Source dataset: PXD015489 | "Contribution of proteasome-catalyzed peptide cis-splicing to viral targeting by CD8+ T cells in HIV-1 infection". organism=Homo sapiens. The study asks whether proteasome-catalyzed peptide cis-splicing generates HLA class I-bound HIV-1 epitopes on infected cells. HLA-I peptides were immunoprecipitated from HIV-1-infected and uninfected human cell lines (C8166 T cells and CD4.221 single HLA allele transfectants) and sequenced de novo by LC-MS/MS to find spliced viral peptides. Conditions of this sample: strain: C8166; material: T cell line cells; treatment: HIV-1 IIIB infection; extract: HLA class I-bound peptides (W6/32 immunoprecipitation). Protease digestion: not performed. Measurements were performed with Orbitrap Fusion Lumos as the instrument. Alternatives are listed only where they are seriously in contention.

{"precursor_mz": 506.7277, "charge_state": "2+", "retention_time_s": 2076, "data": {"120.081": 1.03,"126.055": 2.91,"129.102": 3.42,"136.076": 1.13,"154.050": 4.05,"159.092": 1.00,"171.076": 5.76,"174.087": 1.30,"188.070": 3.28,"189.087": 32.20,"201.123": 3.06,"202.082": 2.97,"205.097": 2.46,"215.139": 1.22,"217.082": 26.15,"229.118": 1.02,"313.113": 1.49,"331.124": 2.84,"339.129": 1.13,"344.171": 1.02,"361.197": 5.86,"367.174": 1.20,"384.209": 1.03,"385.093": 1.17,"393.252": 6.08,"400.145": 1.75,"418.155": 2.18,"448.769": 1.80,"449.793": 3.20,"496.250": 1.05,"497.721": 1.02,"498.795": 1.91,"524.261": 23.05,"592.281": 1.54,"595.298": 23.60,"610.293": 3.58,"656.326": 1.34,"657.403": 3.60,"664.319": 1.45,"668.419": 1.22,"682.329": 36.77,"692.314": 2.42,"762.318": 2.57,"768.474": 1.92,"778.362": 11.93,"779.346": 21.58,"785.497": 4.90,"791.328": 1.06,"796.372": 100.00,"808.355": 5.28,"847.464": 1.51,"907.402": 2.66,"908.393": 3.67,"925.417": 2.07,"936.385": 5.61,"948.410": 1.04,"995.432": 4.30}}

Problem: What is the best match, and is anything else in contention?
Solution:
1. SENSAYRW (confidence 0.99)

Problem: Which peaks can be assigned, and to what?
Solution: 136.076 immonium Y, 159.092 immonium W, 174.087 int. NS-CO, 189.087 a2, 202.082 int. NS, 205.097 y1, 217.082 b2, 313.113 b3-H2O, 331.124 b3, 344.171 y2-NH3, 361.197 y2, 400.145 b4-H2O, 418.155 b4, 497.721 prec-H2O^2, 524.261 y3, 595.298 y4, 664.319 y5-H2O, 682.329 y5, 778.362 y6-H2O, 779.346 y6-NH3, 791.328 b7-NH3, 796.372 y6, 808.355 b7, 907.402 y7-H2O, 908.393 y7-NH3, 925.417 y7

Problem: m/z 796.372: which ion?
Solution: The peak at m/z 796.372 is y6: the last 6 residues (NSAYRW), charge 1+.

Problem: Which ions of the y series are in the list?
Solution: y1, y2, y3, y4, y5, y6 and y7.

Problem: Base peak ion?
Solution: m/z 796.372: y6, the last 6 residues (NSAYRW), charge 1+.

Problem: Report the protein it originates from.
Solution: YY1-associated protein 1 (YY1AP1, Q9H869), residues 739 to 746.